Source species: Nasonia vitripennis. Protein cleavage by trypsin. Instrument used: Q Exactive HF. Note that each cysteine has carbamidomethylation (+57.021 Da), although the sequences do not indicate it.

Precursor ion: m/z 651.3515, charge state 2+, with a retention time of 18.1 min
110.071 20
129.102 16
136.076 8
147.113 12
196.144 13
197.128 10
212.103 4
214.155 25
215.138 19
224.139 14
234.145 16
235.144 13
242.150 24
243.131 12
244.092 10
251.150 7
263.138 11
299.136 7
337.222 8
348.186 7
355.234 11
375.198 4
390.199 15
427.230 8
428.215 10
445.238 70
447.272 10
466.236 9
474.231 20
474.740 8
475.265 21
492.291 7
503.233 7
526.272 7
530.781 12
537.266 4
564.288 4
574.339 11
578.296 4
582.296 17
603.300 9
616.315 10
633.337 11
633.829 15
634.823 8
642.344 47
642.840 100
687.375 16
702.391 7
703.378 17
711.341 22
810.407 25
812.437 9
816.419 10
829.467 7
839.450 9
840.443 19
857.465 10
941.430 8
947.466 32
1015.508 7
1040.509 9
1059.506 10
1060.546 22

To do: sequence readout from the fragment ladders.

Precursor: m/z 651.3515; charge: 2+; neutral mass: 1300.688 Da.

In the y series, reading runs from the C-terminus and begins at water plus a proton (19.018):
y1 147.113: +128.095 = K
y2 234.145: +87.032 = S
y3 348.186: +114.041 = N
y4 445.238: +97.052 = P
y5 582.296: +137.058 = H
y6 711.341: +129.045 = E
y7 810.407: +99.066 = V
y8 947.466: +137.059 = H
y9 1060.546: +113.080 = L/I
Remainder from the last y ion to MH+: 241.15 = a gap consistent with L/I + Q

b ions, from the N-terminus, starting at a proton (1.007):
b2 242.150: +241.143 = a gap consistent with L/I + Q
b3 355.234: +113.084 = L/I
b4 492.291: +137.057 = H
b? 857.465: +365.174 = a gap, left open

Partial sequence: <241.143>LHVEHPNSK. L is written for L/I.

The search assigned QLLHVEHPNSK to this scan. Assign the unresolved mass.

Gap 241.143 -> QL (241.143)
Whole peptide: calculated 1300.689 Da, measured 1300.688.

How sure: high
Ion assignments: 110.07 = imm. H, 129.10 = y1-H2O+, 147.11 = y1+, 212.10 = internal PN, 214.16 = a2+, 224.14 = b2-H2O+, 234.15 = y2+, 242.15 = b2+, 251.15 = internal LH, 299.14 = internal PNS, 337.22 = b3-H2O+, 348.19 = y3+, 355.23 = b3+, 427.23 = y4-H2O+, 428.22 = y4-NH3+, 445.24 = y4+, 474.23 = y8++, 475.27 = b4-NH3+, 492.29 = b4+, 503.23 = internal HVEH, 526.27 = b9-NH3++, 530.78 = y9++, 564.29 = y5-H2O+, 574.34 = b5-NH3+, 578.30 = b10++, 582.30 = y5+, 642.34 = parent-H2O++, 642.84 = parent-NH3++, 702.39 = b6-H2O+, 703.38 = b6-NH3+, 711.34 = y6+, 810.41 = y7+, 829.47 = a7+, 839.45 = b7-H2O+, 840.44 = b7-NH3+, 857.47 = b7+, 947.47 = y8+, 1060.55 = y9+